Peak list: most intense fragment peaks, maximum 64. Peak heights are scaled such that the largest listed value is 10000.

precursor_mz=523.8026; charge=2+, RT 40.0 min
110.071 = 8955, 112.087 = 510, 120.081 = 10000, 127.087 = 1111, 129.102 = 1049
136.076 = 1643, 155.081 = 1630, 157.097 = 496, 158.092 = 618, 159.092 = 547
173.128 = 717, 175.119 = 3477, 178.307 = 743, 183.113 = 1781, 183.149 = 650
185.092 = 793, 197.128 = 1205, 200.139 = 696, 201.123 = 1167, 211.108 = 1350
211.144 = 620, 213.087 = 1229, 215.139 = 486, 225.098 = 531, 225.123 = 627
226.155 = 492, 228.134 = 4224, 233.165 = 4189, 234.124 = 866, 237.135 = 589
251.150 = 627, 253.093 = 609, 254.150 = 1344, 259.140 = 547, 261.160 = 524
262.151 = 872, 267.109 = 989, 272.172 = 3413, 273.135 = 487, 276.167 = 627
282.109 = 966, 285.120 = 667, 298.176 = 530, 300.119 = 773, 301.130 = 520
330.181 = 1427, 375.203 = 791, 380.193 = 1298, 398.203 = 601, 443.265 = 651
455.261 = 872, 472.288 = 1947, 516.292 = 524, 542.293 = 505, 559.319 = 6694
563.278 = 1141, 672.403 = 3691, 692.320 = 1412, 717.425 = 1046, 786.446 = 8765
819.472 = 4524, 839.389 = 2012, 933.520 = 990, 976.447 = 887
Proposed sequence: LNFISPISR 99%
Share of listed intensity explained: 40%; Backbone bonds with an ion: 7 of 8; Protein match: Sec1 family domain-containing protein 1 (O3P69_003648, A0AAW0ULB7); Position in protein: 107-115; Order not fixed by the main ion series: P6-I7
Peak identities:
ion	m/z
immonium F	120.08
y5	559.32
y7	819.47
b2	228.13
y6	672.40
y1	175.12
y4	472.29
b2-NH3	211.11
y8	933.52
y2	262.15
y4-NH3	455.26
b3	375.20
a2	200.14
y1-NH3	158.09
int ISP	298.18
immonium R-NH3	112.09
y5-NH3	542.29

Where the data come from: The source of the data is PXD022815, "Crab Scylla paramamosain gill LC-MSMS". Organism of origin: Scylla paramamosain. The proteins underwent trypsin digestion. Instrument and fragmentation method: Orbitrap Fusion Lumos, HCD.